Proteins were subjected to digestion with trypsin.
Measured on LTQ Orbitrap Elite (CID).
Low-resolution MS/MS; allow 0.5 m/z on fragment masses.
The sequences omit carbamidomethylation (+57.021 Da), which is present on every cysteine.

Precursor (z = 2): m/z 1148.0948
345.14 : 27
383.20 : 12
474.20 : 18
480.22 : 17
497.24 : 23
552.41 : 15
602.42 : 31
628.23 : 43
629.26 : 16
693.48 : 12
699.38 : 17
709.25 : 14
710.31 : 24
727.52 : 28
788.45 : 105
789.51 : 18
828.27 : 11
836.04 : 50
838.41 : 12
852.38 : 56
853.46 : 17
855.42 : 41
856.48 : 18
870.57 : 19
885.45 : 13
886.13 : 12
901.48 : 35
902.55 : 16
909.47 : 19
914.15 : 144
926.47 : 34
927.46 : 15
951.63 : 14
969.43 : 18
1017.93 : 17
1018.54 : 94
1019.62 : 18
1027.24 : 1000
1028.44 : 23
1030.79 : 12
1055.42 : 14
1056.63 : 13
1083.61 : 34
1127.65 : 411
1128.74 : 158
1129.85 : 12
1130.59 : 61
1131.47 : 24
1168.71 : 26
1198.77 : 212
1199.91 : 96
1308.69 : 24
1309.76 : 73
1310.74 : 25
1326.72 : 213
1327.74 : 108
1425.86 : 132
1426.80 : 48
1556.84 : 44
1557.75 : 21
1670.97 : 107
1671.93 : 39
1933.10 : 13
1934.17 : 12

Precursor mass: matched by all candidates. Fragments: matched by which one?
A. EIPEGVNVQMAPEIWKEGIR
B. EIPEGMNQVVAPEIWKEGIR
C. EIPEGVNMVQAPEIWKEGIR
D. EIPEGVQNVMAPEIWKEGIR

Candidate C: EIPEGVNMVQAPEIWKEGIR.

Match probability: 99%
Peaks accounted for: {"345.14": "y3", "602.42": "y5", "788.45": "y6", "901.48": "y7", "1127.65": "y9", "1198.77": "y10", "1326.72": "y11", "1425.86": "y12", "1556.84": "y13", "1670.97": "y14", "836.04": "y14^2", "914.15": "y16^2", "1027.24": "y18^2", "1083.61": "y19^2", "1168.71": "b11", "1308.69": "y11-18", "1309.76": "y11-17", "852.38": "b8-18", "789.51": "y6+i", "902.55": "y7+i", "1128.74": "y9+i", "1199.91": "y10+i", "1310.74": "y11-17+i", "1327.74": "y11+i", "1426.80": "y12+i", "1557.75": "y13+i", "1671.93": "y14+i"}